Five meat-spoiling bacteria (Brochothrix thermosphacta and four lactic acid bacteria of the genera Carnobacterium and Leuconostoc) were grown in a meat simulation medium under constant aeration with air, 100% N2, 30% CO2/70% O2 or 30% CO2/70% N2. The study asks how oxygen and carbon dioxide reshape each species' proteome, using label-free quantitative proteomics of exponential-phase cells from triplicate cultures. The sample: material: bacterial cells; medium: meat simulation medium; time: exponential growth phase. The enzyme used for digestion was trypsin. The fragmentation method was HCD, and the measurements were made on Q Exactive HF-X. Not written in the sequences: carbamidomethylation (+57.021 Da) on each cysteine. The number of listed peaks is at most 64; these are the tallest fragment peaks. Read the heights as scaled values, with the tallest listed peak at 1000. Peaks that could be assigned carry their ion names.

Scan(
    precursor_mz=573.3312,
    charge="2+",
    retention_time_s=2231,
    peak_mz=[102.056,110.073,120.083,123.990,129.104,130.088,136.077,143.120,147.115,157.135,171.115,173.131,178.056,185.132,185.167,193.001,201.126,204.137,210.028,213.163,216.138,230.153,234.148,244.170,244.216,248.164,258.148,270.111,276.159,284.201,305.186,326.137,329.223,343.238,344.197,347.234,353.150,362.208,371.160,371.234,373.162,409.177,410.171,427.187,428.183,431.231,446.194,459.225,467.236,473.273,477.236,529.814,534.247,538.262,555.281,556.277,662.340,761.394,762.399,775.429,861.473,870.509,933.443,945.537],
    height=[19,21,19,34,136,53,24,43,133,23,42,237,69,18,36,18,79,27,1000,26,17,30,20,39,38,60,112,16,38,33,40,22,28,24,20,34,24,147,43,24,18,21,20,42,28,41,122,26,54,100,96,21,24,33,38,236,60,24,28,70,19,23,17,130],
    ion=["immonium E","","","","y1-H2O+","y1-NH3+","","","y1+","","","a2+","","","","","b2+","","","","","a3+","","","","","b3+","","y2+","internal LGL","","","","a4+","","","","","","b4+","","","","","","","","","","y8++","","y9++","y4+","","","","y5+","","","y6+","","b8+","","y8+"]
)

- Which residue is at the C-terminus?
  That is lysine (K).

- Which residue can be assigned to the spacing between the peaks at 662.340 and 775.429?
  A difference of 113.089 is observed; it matches leucine or isoleucine (L/I), residue mass 113.084.

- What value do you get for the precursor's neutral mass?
  From (m/z − 1.00728) × 2 we get 1144.648 Da.

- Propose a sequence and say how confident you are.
  SLGLLKEEEK
Probability: 0.99